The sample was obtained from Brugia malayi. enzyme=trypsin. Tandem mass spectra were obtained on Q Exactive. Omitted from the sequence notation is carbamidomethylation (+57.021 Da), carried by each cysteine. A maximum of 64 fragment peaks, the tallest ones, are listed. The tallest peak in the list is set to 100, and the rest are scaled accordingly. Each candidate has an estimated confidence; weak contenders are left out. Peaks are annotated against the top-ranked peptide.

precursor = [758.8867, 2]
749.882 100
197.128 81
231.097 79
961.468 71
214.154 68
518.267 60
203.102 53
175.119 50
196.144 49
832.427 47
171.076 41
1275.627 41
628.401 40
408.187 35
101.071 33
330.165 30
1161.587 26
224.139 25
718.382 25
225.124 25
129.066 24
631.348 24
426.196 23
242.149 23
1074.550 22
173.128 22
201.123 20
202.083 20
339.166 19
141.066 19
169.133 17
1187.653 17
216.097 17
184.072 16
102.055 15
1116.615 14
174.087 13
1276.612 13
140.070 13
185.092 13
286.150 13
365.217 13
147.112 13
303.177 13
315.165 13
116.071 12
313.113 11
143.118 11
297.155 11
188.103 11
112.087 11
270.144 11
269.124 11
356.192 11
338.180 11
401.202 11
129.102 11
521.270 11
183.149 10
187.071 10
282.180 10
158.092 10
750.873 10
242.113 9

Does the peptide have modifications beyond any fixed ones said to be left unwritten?
No, nothing to report.

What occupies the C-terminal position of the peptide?
Arginine, R.

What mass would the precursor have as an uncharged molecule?
It comes to 1515.759 Da, via (m/z − 1.00728) × 2.

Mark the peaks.
175.119,y1 +R
303.177,y2 +Q
518.267,y4 +SQ
631.348,y5 +I
718.382,y6 +S
832.427,y7 +N
961.468,y8 +E
1074.550,y9 +L
1161.587,y10 +S
1275.627,y11 +N
242.149,b2 +QL
356.192,b3 +N
158.092,y1-NH3
286.150,y2-NH3
224.139,b2-H2O
225.124,b2-NH3
338.180,b3-H2O
339.166,b3-NH3
426.196,b4-NH3
101.071,a1
214.154,a2
749.882,p-H2O++
173.128,SL-CO internal
174.087,NS-CO internal
184.072,NS-H2O internal
188.103,SQ-CO internal
201.123,SL internal
202.083,NS internal
216.097,SQ internal
297.155,LNS-H2O internal
315.165,LNS internal
102.055,imm. E
112.087,imm. R-NH3

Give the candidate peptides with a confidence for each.
- QLNSLENSISQQR | 99%
Likely interfering peptide: TEVASSNTVPLATVK (2+, m/z 758.91): y1 147.112, b2 231.097, b3 330.165, b4 401.202, y6 628.401, y12 1187.653